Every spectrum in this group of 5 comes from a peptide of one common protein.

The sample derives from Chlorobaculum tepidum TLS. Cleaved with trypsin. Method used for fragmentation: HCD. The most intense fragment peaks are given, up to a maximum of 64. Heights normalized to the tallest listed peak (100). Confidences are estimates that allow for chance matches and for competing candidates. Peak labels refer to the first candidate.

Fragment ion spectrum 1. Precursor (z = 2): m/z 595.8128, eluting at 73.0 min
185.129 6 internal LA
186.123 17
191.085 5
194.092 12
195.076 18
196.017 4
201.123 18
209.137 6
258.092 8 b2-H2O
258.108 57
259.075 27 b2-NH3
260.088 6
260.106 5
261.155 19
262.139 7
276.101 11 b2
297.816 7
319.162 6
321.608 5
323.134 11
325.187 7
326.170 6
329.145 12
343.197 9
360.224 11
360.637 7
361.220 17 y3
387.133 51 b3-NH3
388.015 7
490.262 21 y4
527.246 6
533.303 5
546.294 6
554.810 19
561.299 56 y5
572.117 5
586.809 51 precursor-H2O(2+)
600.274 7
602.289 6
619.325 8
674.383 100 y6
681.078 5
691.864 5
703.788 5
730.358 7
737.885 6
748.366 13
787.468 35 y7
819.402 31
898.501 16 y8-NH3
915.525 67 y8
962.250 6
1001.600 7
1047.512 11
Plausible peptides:
- QM(+15.99)QILAESVR	0.99
Probably co-isolated: AADIAEQMVNK, charge 2, m/z 595.30; its peaks: 258.11: b3, 261.16: y2, 360.22: y3, 619.33: y5, 748.37: y6, 819.40: y7, 1047.51: y9

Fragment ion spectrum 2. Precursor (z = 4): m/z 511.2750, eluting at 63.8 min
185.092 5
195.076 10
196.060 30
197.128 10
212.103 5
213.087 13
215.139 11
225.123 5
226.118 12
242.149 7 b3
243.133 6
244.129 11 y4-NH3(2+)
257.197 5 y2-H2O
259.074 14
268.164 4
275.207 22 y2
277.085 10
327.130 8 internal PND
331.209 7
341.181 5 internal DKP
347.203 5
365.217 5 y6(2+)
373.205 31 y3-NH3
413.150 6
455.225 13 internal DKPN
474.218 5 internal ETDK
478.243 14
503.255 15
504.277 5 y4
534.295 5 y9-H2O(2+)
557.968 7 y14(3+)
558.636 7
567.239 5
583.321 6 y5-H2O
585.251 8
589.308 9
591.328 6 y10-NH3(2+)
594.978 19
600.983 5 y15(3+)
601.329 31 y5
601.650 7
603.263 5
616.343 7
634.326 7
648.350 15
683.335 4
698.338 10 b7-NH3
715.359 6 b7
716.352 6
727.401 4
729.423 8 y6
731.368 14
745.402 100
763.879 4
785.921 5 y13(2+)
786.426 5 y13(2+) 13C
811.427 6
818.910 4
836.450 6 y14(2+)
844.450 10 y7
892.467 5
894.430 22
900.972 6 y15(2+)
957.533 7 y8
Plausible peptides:
- AGIETDKEIQIDKPNDKK	0.99
Probably co-isolated: KYDLGDVGR, charge 2, m/z 511.77; its peaks: 331.21: y3, 503.26: y5, 616.34: y6, 731.37: y7, 894.43: y8

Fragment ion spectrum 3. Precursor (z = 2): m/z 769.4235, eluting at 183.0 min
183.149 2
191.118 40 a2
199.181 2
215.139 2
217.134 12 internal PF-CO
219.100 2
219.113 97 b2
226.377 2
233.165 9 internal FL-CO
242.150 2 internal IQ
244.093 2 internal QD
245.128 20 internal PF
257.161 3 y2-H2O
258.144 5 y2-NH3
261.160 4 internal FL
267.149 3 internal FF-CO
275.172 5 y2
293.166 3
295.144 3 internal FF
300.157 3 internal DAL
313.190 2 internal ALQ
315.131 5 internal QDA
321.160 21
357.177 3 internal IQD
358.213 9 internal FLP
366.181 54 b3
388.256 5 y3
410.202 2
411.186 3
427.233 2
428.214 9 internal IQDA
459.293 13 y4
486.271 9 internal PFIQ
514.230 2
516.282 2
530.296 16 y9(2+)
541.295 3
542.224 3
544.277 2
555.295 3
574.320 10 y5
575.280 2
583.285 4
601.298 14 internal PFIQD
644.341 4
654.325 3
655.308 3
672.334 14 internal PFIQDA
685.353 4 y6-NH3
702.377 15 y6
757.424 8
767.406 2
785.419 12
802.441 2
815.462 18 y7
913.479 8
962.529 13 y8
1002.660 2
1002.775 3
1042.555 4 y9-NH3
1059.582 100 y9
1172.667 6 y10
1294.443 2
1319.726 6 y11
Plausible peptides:
- AFFLPFIQDALQK	0.99

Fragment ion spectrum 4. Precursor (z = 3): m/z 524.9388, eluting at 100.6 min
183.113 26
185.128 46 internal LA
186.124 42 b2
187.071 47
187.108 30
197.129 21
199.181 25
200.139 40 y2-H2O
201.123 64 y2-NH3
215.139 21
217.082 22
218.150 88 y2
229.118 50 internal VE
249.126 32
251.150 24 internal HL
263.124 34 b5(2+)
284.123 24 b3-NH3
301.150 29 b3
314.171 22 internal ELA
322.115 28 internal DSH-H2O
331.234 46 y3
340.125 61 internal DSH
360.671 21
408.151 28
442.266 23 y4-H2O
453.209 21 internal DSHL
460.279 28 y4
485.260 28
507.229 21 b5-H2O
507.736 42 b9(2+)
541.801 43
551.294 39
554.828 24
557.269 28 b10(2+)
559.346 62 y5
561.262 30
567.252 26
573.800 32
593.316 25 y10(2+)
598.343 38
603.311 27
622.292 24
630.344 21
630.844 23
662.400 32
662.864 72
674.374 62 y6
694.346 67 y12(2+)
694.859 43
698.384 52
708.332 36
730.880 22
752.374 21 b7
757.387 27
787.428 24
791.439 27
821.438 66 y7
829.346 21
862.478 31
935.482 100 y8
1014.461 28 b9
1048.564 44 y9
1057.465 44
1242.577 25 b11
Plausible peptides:
- GKDSHLNFDVELAK	0.99

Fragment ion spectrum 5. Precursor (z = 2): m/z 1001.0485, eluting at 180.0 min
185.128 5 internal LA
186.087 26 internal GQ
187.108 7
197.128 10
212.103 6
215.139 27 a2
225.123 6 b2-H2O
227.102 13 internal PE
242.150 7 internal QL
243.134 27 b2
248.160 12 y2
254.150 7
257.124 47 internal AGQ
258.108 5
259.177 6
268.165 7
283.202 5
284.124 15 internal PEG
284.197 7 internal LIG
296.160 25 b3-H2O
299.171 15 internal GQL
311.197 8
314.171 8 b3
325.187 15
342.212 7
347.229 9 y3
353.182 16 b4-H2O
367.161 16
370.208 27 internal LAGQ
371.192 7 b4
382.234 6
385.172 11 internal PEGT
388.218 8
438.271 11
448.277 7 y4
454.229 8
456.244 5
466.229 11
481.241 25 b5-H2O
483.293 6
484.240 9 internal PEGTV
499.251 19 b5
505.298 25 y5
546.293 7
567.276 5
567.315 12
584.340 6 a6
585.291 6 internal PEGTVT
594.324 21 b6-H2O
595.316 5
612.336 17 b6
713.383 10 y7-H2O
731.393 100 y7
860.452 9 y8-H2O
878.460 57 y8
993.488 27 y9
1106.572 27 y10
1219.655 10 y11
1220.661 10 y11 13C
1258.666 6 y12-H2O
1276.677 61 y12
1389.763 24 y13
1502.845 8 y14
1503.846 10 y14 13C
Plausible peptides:
- ELAGQLIGLLDFPEGTVTK	0.99

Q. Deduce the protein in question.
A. Arginine--tRNA ligase (argS, Q8KGF3).

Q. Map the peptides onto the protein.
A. AFFLPFIQDALQK (3-15), AGIETDKEIQIDKPNDKK (16-33), ELAGQLIGLLDFPEGTVTK (55-73), QMQILAESVR (166-175), GKDSHLNFDVELAK (406-419).

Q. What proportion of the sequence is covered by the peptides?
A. 74 of the 551 residues, or 13%.